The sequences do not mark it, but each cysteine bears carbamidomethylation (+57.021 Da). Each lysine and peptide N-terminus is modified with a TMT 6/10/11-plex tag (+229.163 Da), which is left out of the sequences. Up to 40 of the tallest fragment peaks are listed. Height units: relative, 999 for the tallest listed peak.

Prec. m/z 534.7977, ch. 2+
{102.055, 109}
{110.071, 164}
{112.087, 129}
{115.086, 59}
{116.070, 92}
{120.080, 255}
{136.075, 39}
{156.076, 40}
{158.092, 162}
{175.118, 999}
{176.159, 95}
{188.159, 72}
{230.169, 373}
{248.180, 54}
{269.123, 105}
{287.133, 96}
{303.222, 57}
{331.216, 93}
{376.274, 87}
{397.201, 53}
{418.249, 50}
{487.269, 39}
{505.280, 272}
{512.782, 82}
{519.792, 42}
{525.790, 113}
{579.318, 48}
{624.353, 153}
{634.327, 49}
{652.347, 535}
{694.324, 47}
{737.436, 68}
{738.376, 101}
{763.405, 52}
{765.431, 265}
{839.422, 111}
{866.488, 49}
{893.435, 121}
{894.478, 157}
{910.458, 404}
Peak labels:
175.118: y(1)+
652.347: b(4)+
230.169: cleaved tag
505.280: b(3)+
765.431: b(5)+
120.080: Imm-F
158.092: y(1)-NH3+
894.478: b(6)+
624.353: a(4)+
112.087: Imm-R-NH3
525.790: p-H2O++
102.055: Imm-E
738.376: y(6)+
287.133: y(2)-NH3+
331.216: b(1)+
737.436: a(5)+
303.222: a(1)+
418.249: b(2)+
487.269: b(3)-H2O+
Proposed peptide: TSSFLER
Assignment confidence: very high
Chemical formula: C44[13C]4H78N11[15N]O15 | Calculated mass: 1067.5814 Da | Precursor error: -0.5 ppm | Explained intensity: 68% | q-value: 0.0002 | Species: Nematostella vectensis

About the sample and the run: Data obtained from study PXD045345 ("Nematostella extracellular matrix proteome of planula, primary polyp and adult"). This sample is of Nematostella vectensis origin. Experimental condition: material: decellularized mesoglea (extracellular matrix). enzyme=trypsin. Note that the instrument was Q Exactive.